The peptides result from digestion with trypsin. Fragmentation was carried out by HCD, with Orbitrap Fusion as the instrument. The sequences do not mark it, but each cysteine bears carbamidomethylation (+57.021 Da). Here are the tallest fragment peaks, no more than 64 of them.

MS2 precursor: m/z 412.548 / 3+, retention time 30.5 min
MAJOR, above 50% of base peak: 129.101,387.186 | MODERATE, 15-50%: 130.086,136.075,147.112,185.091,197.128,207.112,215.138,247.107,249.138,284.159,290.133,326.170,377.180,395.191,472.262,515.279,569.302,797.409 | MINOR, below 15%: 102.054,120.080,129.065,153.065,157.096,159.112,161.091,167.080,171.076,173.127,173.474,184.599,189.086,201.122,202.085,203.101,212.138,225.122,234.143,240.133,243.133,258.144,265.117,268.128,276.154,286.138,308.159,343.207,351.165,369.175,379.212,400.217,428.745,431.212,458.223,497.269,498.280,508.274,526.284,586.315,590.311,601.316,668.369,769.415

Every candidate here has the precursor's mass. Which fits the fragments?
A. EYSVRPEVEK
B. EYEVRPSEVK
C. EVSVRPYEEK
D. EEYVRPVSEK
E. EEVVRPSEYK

A: EYSVRPEVEK.

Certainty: high, 99%
Ions assigned: y1 (147.112), y2 (276.154), y5 (601.316), y6²⁺ (379.212), y7²⁺ (428.745), y8²⁺ (472.262), y1-H2O (129.101), y1-NH3 (130.086), y2-H2O (258.144), a1 (102.054), a2 (265.117), imm Y (136.075)